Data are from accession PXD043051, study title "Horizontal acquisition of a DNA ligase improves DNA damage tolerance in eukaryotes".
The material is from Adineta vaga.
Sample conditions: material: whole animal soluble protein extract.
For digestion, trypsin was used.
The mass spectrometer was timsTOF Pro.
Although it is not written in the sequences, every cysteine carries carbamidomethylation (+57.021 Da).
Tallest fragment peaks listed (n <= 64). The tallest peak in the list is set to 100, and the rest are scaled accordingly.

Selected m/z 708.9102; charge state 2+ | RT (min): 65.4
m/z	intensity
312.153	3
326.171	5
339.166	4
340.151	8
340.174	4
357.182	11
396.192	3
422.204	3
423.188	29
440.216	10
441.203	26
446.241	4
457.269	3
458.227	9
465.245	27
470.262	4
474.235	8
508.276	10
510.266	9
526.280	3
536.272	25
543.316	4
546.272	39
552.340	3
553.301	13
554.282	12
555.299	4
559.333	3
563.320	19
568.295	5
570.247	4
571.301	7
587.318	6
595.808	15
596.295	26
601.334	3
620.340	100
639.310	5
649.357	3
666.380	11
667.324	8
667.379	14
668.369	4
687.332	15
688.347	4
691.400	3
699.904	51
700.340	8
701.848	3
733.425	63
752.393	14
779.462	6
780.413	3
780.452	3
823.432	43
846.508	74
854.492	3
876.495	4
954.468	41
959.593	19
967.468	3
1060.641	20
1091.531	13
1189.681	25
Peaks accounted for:
  563.320 y5
  620.340 y6 +G
  733.425 y7 +L
  846.508 y8 +L
  959.593 y9 +I
  1060.641 y10 +T
  1189.681 y11 +E
  357.182 b3 +QVE
  458.227 b4 +T
  571.301 b5 +I
  854.492 b8 +LLG
  339.166 b3-H2O
  340.151 b3-NH3
  440.216 b4-H2O
  441.203 b4-NH3
  553.301 b5-H2O
  554.282 b5-NH3
  666.380 b6-H2O
  779.462 b7-H2O
  780.452 b7-NH3
  543.316 a5
  699.904 p-H2O(2+)
  457.269 ETIL internal
Assignment: QVETILLGPYGVK
Posterior probability: 0.99
Lower-ranked matches: -
Mods: none
Elemental formula: C66H109N15O19
Error: +2.4 ppm
Share of listed intensity explained: 54%
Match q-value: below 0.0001